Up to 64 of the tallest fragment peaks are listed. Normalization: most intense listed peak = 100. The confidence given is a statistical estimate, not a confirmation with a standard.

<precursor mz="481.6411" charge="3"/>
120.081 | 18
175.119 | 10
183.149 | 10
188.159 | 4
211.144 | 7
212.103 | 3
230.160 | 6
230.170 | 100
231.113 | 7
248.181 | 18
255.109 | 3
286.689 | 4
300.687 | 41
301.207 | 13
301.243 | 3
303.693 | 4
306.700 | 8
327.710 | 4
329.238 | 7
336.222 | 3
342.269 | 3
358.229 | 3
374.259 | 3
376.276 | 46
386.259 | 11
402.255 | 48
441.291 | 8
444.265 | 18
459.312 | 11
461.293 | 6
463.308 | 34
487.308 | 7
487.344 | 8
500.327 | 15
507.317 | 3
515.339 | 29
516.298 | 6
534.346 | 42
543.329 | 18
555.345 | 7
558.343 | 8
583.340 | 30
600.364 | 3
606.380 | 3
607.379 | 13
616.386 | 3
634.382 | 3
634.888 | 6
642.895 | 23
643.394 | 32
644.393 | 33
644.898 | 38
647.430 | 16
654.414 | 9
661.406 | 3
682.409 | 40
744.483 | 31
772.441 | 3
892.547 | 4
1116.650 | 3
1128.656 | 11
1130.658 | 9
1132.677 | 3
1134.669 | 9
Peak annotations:
- 376.28: y1+ +K[TMT6plex]
- 463.31: y2+ +S
- 534.35: y3+ +A
- 647.43: y4+ +L
- 744.48: y5+ +P
- 500.33: y7++ +RV
- 329.24: b1+ +[TMT6plex]-V
- 444.27: b2+ +D
- 600.36: b3+ +R
- 300.69: b3++
- 583.34: b3-NH3+
- 682.41: b4-NH3+
- 892.55: b6-NH3+
- 301.24: a1+
- 230.17: tag ion
Rank 1: [TMT6plex]-VDRVPLASK[TMT6plex]
Confidence in the match: confident
PTMs: a TMT 6/10/11-plex tag on the N-terminus and a TMT 6/10/11-plex tag on K9
Molecular formula: C59[13C]8H117N15[15N]2O17
Theoretical neutral mass: 1441.9022 Da
Mass error: -0.5 ppm
Matched intensity: 46%
Bonds covered: 8 of 8
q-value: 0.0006
From protein: Transcription initiation factor TFIID subunit 7 (TAF7, Q15545)
Organism: Homo sapiens
Measured neutral mass: 1441.901 Da
Stretches of unproven order: none

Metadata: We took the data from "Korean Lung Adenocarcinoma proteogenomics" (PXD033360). Organism of origin: Homo sapiens. The peptides come from proteins digested with trypsin. The instrument was Q Exactive, and the fragmentation method was HCD.